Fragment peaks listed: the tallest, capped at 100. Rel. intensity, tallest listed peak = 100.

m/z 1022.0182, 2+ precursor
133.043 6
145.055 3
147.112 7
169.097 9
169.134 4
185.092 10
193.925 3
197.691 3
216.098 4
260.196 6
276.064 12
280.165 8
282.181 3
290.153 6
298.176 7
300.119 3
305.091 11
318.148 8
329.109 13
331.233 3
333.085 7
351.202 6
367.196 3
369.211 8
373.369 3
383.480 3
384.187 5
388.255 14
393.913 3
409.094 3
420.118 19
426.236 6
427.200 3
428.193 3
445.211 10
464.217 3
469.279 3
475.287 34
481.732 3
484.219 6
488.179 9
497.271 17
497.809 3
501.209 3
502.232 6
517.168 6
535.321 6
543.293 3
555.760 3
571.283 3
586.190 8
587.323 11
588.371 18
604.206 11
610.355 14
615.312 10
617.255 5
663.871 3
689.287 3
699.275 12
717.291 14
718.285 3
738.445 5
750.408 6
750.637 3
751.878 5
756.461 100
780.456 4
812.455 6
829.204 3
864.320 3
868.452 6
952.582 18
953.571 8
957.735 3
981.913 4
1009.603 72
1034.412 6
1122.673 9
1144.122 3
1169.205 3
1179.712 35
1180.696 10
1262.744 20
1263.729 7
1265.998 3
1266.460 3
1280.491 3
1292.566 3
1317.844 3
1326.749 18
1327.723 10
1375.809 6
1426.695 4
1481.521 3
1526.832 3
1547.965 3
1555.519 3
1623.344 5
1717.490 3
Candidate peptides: {"SGC(cam)DPSIM(ox)GIGPVPAISGALK": "99%"}
Share of listed intensity explained: 69%
Backbone bonds with an ion: 15 of 20
Species: Homo sapiens
Neutral mass: 2042.022 Da
Fragment assignments: 756.461 = y8 | 1009.603 = y11 | 1179.712 = y13 | 475.287 = y5 | 1262.744 = y14-64 | 420.118 = b4 | 588.371 = y6 | 1326.749 = y14 | 952.582 = y10 | 497.271 = internal PAISGA | 717.291 = b7 | 388.255 = y4 | 276.064 = internal C(cam)D | 699.275 = b7-18 | 604.206 = b6 | 305.091 = b3 | 185.092 = internal PS | 445.211 = internal PSIM(ox) | 615.312 = internal PSIM(ox)GI | 169.097 = internal PA | 318.148 = internal IM(ox)G | 280.165 = internal PSI-18 | 586.190 = b6-18 | 369.211 = internal PAIS | 147.112 = y1 | 298.176 = internal PSI | 333.085 = internal GC(cam)D | 260.196 = y2 | 812.455 = y17^2 | 426.236 = internal PAISG | 517.168 = b5 | 502.232 = internal PSIM(ox)G | 133.043 = imm(C(cam)) | 351.202 = internal GPVP | 738.445 = y8-18 | 780.456 = y17-64^2 | 216.098 = internal SGA | 282.181 = internal PAI | 689.287 = a7 | 300.119 = internal DPS | 663.871 = y14^2 | 331.233 = y3 | 864.320 = b8

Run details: Species: Homo sapiens. Fragmentation | HCD.